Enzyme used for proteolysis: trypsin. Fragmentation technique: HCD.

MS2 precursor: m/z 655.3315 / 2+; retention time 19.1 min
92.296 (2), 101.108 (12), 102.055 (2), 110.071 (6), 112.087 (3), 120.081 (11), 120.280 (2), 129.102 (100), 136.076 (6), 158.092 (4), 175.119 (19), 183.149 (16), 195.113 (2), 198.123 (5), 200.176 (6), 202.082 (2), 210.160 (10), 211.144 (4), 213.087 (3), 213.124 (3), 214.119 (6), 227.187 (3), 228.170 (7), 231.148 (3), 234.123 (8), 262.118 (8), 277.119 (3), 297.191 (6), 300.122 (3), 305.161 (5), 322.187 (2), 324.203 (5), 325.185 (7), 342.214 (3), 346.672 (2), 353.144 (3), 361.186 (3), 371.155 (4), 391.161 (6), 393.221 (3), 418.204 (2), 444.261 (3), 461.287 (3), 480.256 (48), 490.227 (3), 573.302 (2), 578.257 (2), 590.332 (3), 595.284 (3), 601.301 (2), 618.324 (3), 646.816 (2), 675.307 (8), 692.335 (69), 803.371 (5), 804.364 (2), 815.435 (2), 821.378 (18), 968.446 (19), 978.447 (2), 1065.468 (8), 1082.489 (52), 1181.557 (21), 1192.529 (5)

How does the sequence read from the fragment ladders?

Precursor: m/z 655.3315; charge: 2+; neutral mass: 1308.648 Da.

The y ladder begins at 19.018 (water plus a proton) and is read from the C-terminus:
y1 175.119: +156.101 = R
y2 322.187: +147.068 = F
y3 393.221: +71.034 = A
y4 480.256: +87.035 = S
y5 595.284: +115.028 = D
y6 692.335: +97.051 = P
y7 821.378: +129.043 = E
y8 968.446: +147.068 = F
y9 1082.489: +114.043 = N
y10 1181.557: +99.068 = V
Interval from the last y ion to the full peptide (MH+): 128.10 = K

b series, N-terminal end first, starting from the mass of a proton (1.007):
b2 228.170: +227.163 = a gap consistent with K + V
b3 342.214: +114.044 = N
b5 618.324: +276.110 = a gap consistent with E + F

Matched peptide: KVNFEPDSAFR. Calculated mass: 1308.646 Da.

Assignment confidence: 0.99
Peak identities:
101.108  a1
102.055  imm(E)
112.087  imm(R-NH3)
120.081  imm(F)
158.092  y1-NH3
175.119  y1
200.176  a2
210.160  b2-H2O
211.144  b2-NH3
213.087  PD internal
214.119  VN internal
228.170  b2
234.123  NF-CO internal
262.118  NF internal
277.119  FE internal
305.161  y2-NH3
322.187  y2
324.203  b3-H2O
325.185  b3-NH3
342.214  b3
346.672  y6^2
361.186  VNF internal
371.155  PDSA internal
391.161  NFE internal
393.221  y3
480.256  y4
490.227  VNFE internal
578.257  y5-NH3
590.332  a5
595.284  y5
601.301  b5-NH3
618.324  b5
646.816  p-NH3^2
675.307  y6-NH3
692.335  y6
803.371  y7-H2O
821.378  y7
968.446  y8
1065.468  y9-NH3
1082.489  y9
1181.557  y10